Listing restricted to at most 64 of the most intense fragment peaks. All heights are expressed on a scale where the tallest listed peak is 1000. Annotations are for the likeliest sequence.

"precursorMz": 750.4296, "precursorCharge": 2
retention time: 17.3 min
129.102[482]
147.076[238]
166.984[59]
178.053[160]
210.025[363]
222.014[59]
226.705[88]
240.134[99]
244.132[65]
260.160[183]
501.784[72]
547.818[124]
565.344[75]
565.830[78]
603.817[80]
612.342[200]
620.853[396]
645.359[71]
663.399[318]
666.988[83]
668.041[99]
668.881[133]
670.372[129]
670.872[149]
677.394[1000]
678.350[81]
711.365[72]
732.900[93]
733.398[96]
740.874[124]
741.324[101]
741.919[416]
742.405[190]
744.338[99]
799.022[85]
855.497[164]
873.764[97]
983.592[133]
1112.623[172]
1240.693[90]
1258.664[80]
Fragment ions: 147.076 y1, 260.160 y2, 645.359 y5, 1258.664 y10, 855.497 b7, 983.592 b8, 1112.623 b9, 1240.693 b10, 620.853 b10++, 677.394 b11++, 547.818 b9-H2O++, 612.342 b10-NH3++, 668.881 b11-NH3++, 741.919 precursor-NH3++
Proposed peptides:
1. KIIRTNEKEQLQ (high, 99%)
PTMs: none; Formula: C64H114N20O21; Calculated mass: 1498.8467 Da; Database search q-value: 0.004; Source protein: Alpha-internexin (INA, Q16352); Position in protein: 88-99; Taxon: Homo sapiens

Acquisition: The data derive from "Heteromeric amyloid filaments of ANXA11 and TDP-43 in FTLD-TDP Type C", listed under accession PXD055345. The analysed material came from Homo sapiens. Cleavage enzyme: chymotrypsin. Instrument: Q Exactive Plus (fragmentation by HCD).